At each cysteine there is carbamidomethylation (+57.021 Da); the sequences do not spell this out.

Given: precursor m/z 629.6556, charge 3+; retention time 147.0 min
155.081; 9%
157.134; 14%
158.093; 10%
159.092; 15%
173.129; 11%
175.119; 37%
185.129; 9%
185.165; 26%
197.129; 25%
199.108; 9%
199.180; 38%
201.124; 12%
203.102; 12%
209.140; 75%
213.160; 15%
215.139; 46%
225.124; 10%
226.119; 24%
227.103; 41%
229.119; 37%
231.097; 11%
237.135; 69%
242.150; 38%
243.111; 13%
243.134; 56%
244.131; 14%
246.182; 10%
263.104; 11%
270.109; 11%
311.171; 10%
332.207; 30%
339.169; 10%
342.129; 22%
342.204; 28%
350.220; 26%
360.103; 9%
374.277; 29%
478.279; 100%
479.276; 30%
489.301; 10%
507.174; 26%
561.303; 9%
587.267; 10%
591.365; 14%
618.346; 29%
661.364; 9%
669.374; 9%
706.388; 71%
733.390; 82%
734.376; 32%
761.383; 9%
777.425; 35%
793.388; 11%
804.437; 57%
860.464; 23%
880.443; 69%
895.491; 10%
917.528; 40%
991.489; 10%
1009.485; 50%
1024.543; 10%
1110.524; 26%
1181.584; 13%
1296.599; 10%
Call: HVLQLDATEFDEDKVK - 0.99
Modifications: none
Calculated monoisotopic mass: 1885.9422 Da
Intensity explained: 53%
Bonds covered: 12 of 15
Protein match: Uncharacterized protein (THAPSDRAFT_22483, B8C0M3)
Position in protein: 844-859
Precursor neutral mass: 1885.945 Da
Residues whose order the peaks leave open: H1-V2, F10-D11, V15-K16
Peak identities:
155.081; 9% "none"
157.134; 14% "none"
158.093; 10% "none"
159.092; 15% "none"
173.129; 11% "none"
175.119; 37% "none"
185.129; 9% "none"
185.165; 26% "int. VL-CO"
197.129; 25% "none"
199.108; 9% "none"
199.180; 38% "none"
201.124; 12% "int. LD-CO"
203.102; 12% "int. TE-CO"
209.140; 75% "a2"
213.160; 15% "int. VL"
215.139; 46% "none"
225.124; 10% "none"
226.119; 24% "none"
227.103; 41% "none"
229.119; 37% "int. LD"
231.097; 11% "int. TE"
237.135; 69% "b2"
242.150; 38% "int. LQ"
243.111; 13% "none"
243.134; 56% "none"
244.131; 14% "int. DK"
246.182; 10% "y2"
263.104; 11% "int. FD"
270.109; 11% "none"
311.171; 10% "none"
332.207; 30% "b3-H2O"
339.169; 10% "none"
342.129; 22% "none"
342.204; 28% "none"
350.220; 26% "b3"
360.103; 9% "int. DED"
374.277; 29% "y3"
478.279; 100% "b4"
479.276; 30% "none"
489.301; 10% "y4"
507.174; 26% "int. FDED"
561.303; 9% "none"
587.267; 10% "none"
591.365; 14% "b5"
618.346; 29% "y5"
661.364; 9% "none"
669.374; 9% "none"
706.388; 71% "b6"
733.390; 82% "none"
734.376; 32% "none"
761.383; 9% "none"
777.425; 35% "b7"
793.388; 11% "none"
804.437; 57% "none"
860.464; 23% "b8-H2O"
880.443; 69% "y7"
895.491; 10% "none"
917.528; 40% "none"
991.489; 10% "none"
1009.485; 50% "y8"
1024.543; 10% "none"
1110.524; 26% "y9"
1181.584; 13% "none"
1296.599; 10% "y11"

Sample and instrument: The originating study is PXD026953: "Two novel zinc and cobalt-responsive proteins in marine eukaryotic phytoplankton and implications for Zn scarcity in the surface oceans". Log-phase biomass pooled from duplicate cultures; SDS/HEPES lysis, DTT/iodoacetamide, magnetic bead (SP3-like) cleanup, overnight trypsin digestion; reverse-phase LC-MS/MS on a Q Exactive, technical triplicate injections, spectral counting. Sample conditions: organism: Thalassiosira pseudonana; strain: CCMP1335; material: whole cells; treatment: cobalt added (no zinc); time: log phase; medium: EDTA-buffered trace metal seawater medium. The digestion used trypsin. MS/MS acquired on Q Exactive.